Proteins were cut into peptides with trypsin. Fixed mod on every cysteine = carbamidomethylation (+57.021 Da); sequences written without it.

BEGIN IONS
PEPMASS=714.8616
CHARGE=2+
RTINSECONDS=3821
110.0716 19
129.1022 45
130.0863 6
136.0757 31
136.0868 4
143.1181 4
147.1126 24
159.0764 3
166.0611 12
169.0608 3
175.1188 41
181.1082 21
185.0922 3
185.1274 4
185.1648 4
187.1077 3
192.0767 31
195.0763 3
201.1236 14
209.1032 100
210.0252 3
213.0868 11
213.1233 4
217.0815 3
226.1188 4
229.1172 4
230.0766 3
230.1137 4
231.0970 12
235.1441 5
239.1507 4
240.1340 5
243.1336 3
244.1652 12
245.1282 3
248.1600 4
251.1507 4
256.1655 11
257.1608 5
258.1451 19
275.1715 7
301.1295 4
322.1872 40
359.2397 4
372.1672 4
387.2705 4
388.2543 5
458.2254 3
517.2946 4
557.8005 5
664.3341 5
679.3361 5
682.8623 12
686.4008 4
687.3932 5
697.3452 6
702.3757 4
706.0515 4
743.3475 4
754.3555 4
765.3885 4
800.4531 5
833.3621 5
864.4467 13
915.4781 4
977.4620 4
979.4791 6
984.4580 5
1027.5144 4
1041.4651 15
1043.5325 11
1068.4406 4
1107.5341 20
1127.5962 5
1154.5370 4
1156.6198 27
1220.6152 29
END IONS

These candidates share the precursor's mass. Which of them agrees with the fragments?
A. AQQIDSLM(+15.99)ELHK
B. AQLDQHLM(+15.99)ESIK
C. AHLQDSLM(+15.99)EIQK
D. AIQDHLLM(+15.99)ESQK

Choice C (AHLQDSLM(+15.99)EIQK). Looking at matched b and y ions, we get 2 for A, 2 for B, 15 for C and 6 for D.

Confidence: secure
Assignments:
209.1032: b2
129.1022: y1-H2O
322.1872: b3
1220.6152: y10
1156.6198: y10-CH4SO
147.1126: y1
181.1082: a2
1107.5341: y9
110.0716: immonium H
258.1451: y2-NH3
1041.4651: b9
201.1236: SL internal
864.4467: y7
682.8623: precursor-CH4SO^2+
1043.5325: y9-CH4SO
275.1715: y2
979.4791: y8
130.0863: y1-NH3
257.1608: y2-H2O
388.2543: y3
679.3361: y11^2+
800.4531: y7-CH4SO
664.3341: y5
977.4620: b9-CH4SO
1154.5370: b10
251.1507: HL internal
517.2946: y4
765.3885: b7
915.4781: y8-CH4SO
243.1336: EI internal